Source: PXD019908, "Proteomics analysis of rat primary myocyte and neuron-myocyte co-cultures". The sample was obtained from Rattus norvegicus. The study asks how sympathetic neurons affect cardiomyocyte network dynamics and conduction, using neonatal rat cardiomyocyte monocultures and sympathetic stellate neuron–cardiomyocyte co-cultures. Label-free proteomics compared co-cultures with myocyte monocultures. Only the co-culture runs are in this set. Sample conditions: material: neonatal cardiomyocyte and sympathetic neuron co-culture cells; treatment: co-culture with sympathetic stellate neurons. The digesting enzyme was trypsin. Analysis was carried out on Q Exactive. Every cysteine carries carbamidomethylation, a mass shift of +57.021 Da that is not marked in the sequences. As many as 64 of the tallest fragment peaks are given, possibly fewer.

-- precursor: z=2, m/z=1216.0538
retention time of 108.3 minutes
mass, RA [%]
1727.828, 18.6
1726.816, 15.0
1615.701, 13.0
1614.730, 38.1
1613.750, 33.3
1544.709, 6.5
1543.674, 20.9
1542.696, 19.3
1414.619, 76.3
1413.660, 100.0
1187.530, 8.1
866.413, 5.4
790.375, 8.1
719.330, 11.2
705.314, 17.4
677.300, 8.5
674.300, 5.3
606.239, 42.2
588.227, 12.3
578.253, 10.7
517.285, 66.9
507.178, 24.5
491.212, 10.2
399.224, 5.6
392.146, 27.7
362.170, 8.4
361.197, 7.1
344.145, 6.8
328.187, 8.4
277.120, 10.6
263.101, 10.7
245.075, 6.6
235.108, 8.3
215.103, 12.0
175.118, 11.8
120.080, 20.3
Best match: VDFEDVIAEPEGTYSFDGVWR
Confidence in the match: secure, 99%
Mods: none | Share of listed intensity explained: 69% | Backbone bonds with an ion: 13 of 20 | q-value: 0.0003 | From protein: Caveolin-3 (Cav3, P51638) | Observed mass: 2430.093 Da | Order not shown by the fragments: V1-D2, P10-E11, G12-Y14, S15-D17, G18-V19
Fragment assignments: 175.12 y1, 361.20 y2, 517.29 y4, 866.41 y7, 1187.53 y10, 1413.66 y12, 1542.70 y13, 1613.75 y14, 1726.82 y15, 215.10 b2, 362.17 b3, 491.21 b4, 606.24 b5, 705.31 b6, 588.23 b5-H2O, 235.11 int SF, 245.08 int ED, 263.10 int DF, 277.12 int FE, 328.19 int DVI, 344.15 int EDV, 392.15 int DFE, 399.22 int DVIA, 120.08 imm(F), 1727.83 y15 13C